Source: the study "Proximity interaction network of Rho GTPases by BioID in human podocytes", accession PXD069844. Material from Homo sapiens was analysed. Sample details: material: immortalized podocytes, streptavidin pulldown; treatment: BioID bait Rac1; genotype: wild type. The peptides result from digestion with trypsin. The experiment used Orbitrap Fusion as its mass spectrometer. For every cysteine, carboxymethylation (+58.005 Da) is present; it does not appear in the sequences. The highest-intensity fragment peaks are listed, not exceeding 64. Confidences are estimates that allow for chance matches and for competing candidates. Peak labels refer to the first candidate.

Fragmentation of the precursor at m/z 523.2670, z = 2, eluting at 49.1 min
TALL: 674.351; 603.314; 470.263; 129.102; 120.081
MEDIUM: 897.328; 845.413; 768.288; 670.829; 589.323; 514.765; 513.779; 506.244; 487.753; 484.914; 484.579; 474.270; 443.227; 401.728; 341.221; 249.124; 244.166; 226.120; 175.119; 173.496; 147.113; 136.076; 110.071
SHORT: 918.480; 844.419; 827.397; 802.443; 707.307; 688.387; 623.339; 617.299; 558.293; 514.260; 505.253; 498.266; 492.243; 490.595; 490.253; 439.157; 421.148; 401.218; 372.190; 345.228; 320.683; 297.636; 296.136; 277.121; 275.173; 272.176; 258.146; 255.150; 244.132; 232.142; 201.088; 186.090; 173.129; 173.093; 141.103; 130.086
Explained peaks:
175.119	y1
232.142	y2
345.228	y3
372.190	b4
401.728	y7(2+)
443.227	b5
474.270	y4
487.753	y9(2+)
514.260	precursor-H2O(2+)
603.314	y5
674.351	y6
802.443	y7
Best candidate: AGDKAEEIGR [confident]
Mods: none
Molecular formula: C42H72N14O17
Calculated mass: 1044.5200 Da
Precursor error: -0.5 ppm
Intensity explained: 24%
Backbone bonds with an ion: 8 of 9
Species: Homo sapiens
Cleavage: one end was not made by the enzyme